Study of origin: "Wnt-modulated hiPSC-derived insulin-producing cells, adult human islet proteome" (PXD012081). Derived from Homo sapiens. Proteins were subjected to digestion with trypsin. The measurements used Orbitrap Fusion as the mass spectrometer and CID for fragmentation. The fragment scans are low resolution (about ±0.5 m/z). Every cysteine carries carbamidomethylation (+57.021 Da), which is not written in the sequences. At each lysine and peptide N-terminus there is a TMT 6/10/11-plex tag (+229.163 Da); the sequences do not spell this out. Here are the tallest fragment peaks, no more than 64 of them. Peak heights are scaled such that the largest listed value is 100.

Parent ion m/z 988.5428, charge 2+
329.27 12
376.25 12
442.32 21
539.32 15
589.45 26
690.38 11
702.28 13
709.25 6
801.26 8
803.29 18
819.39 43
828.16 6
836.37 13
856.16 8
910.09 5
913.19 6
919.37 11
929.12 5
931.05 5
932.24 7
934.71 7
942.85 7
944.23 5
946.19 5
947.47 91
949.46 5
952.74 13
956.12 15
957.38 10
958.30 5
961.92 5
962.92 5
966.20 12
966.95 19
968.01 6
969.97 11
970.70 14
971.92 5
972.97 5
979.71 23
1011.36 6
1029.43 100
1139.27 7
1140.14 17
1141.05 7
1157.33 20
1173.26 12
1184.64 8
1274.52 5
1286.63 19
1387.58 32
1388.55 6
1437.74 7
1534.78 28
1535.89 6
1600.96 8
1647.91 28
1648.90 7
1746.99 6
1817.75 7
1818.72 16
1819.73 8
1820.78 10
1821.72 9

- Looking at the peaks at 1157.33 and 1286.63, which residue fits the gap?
  gap=129.30; residue=glutamate (E); residue mass=129.04

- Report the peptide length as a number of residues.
  The peptide is 12 residues long.

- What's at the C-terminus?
  That is lysine (K).

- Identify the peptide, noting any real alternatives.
  VLFTEQPETYYK (very strong)

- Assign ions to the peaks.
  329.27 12 b1
376.25 12 y1
442.32 21 b2
539.32 15 y2
589.45 26 b3
690.38 11 b4
702.28 13 y3
709.25 6 ?
801.26 8 b5-H2O
803.29 18 y4
819.39 43 b5
828.16 6 ?
836.37 13 ?
856.16 8 ?
910.09 5 ?
913.19 6 ?
919.37 11 ?
929.12 5 ?
931.05 5 ?
932.24 7 y5
934.71 7 ?
942.85 7 ?
944.23 5 ?
946.19 5 ?
947.47 91 b6
949.46 5 ?
952.74 13 ?
956.12 15 ?
957.38 10 ?
958.30 5 ?
961.92 5 ?
962.92 5 ?
966.20 12 ?
966.95 19 ?
968.01 6 ?
969.97 11 ?
970.70 14 ?
971.92 5 ?
972.97 5 ?
979.71 23 parent-H2O 2+
1011.36 6 y6-H2O
1029.43 100 y6
1139.27 7 ?
1140.14 17 ?
1141.05 7 ?
1157.33 20 y7
1173.26 12 ?
1184.64 8 ?
1274.52 5 b9
1286.63 19 y8
1387.58 32 y9
1388.55 6 y9 iso1
1437.74 7 b10
1534.78 28 y10
1535.89 6 y10 iso1
1600.96 8 b11
1647.91 28 y11
1648.90 7 y11 iso1
1746.99 6 ?
1817.75 7 ?
1818.72 16 ?
1819.73 8 ?
1820.78 10 ?
1821.72 9 ?

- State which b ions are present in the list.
  b1, b2, b3, b4, b5, b6, b9, b10 and b11.

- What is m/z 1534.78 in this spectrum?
  At m/z 1534.78 the ion is y10, which denotes the last 10 residues (FTEQPETYYK), charge 1+.

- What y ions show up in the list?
  y1, y2, y3, y4, y5, y6, y7, y8, y9, y10 and y11.

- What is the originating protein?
  Integrator complex subunit 1 (INTS1, Q8N201), residues 615 to 626.